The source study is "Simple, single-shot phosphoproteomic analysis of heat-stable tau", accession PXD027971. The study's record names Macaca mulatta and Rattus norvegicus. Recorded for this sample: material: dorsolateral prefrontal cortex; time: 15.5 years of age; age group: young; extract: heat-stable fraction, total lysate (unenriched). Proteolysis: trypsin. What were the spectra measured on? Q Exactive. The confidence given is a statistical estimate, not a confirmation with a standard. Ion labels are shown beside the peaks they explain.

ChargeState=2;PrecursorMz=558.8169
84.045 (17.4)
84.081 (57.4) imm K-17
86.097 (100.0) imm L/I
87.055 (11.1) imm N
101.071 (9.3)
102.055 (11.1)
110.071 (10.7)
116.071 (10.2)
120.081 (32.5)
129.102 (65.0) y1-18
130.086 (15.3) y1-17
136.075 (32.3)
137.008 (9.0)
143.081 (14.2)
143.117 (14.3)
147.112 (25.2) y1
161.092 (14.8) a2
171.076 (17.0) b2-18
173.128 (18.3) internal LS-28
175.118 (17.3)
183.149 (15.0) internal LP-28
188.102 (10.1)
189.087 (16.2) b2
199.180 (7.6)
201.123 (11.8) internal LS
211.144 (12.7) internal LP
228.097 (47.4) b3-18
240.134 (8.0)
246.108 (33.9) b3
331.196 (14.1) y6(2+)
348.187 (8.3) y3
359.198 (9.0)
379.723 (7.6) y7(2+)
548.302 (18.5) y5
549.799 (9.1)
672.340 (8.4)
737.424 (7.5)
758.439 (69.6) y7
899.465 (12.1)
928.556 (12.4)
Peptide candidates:
  STGLPLSLSNK 99%
PTMs: none
Mass error: +0.5 ppm
Explained intensity: 69%
Bond coverage: 7 of 10
Observed mass: 1115.619 Da
Order not fixed by the main ion series: S1-T2, S7-L8, S9-N10